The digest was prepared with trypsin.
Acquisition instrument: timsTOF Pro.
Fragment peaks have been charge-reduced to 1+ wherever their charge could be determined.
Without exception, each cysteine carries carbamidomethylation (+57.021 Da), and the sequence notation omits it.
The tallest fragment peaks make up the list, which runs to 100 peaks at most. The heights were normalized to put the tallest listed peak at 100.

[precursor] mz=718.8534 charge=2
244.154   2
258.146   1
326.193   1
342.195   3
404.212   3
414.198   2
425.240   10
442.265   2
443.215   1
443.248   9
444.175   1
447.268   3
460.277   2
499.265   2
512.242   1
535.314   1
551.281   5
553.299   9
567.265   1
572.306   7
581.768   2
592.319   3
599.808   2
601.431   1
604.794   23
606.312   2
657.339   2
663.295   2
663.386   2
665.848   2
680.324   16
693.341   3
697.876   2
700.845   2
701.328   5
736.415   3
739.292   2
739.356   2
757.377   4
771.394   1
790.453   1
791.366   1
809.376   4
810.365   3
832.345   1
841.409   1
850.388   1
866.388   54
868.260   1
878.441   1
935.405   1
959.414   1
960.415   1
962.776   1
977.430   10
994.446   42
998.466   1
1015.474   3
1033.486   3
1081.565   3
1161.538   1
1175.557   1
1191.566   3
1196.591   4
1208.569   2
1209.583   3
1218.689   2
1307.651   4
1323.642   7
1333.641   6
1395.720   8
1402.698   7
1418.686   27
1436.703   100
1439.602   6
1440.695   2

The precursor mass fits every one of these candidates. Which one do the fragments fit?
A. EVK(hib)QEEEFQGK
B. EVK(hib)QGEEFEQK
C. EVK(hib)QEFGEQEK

B, i.e. EVK(hib)QGEEFEQK.

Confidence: 90%
Peak assignments:
258.146	y2-NH3
404.212	y3
425.240	b3-H2O
442.265	int VK(hib)Q
443.248	b3
444.175	int QGEE
551.281	y4
553.299	b4-H2O
581.768	b9^2
604.794	y9^2
663.295	y5-NH3
680.324	y5
739.356	b6-H2O
757.377	b6
791.366	y6-H2O
809.376	y6
866.388	y7
977.430	y8-NH3
994.446	y8
1015.474	b8-H2O
1033.486	b8
1191.566	y9-NH3
1208.569	y9
1307.651	y10